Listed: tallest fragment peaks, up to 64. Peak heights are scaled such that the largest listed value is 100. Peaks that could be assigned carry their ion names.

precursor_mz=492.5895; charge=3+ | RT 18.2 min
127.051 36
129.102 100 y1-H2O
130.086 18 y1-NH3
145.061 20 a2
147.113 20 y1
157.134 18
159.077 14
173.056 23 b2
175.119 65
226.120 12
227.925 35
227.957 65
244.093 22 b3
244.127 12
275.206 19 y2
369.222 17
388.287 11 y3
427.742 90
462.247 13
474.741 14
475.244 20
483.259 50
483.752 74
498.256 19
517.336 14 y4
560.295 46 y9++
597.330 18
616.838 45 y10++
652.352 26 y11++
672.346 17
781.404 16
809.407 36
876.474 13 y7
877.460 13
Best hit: GDALDKC[Carbamidomethyl]QAELKK [0.99]
Molecular formula: C61H106N18O22S
Calculated monoisotopic mass: 1474.7450 Da
Precursor error: +1.1 ppm
Share of listed intensity explained: 37%
Bond coverage: 8 of 12
Protein: BAR/IMD domain-containing adapter protein 2 (Baiap2, Q8BKX1)
Organism: Mus musculus
Measured neutral mass: 1474.747 Da
Residues the ladder does not order: G1-D2, D5-K6, C7-A9

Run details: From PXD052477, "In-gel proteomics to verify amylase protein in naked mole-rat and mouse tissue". Organisms in this study: Mus musculus and Heterocephalus glaber. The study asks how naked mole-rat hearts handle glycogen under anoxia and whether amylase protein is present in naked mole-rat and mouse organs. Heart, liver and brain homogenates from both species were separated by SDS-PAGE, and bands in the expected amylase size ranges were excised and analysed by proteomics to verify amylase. Sample conditions: extract: in-gel tryptic digest. Proteins were cut into peptides with trypsin. Fragmentation was carried out by HCD, with Orbitrap Exploris 480 as the instrument.